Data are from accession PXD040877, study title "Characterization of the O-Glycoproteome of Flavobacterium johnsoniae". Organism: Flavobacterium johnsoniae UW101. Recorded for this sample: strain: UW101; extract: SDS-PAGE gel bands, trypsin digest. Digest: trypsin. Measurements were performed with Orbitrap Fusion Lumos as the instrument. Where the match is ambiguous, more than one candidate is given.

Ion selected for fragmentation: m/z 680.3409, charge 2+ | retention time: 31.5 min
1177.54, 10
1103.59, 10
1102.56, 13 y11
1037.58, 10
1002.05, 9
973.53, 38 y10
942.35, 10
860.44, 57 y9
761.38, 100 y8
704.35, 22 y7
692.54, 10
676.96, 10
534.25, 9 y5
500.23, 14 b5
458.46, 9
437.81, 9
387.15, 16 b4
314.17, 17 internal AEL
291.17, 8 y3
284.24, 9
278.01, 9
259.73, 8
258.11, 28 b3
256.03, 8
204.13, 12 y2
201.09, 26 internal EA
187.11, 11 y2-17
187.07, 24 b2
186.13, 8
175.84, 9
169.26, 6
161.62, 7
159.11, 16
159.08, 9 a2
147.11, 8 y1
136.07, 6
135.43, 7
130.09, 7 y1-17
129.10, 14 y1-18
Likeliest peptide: GEAELVGGIDQSGK
Certainty: 99%
Elemental formula: C56H94N16O23 | Theoretical neutral mass: 1358.6678 Da | Precursor mass error: -0.4 ppm | Share of listed intensity explained: 70% | Cleavages seen: 10 of 13 | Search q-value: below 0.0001 | Protein match: Translocation and assembly module TamB C-terminal domain-containing protein (Fjoh_1899, A5FIP0) | Residues: 1342-1355 | Neutral mass: 1358.667 Da | Stretches of unproven order: G1-E2, G8-I9, D10-Q11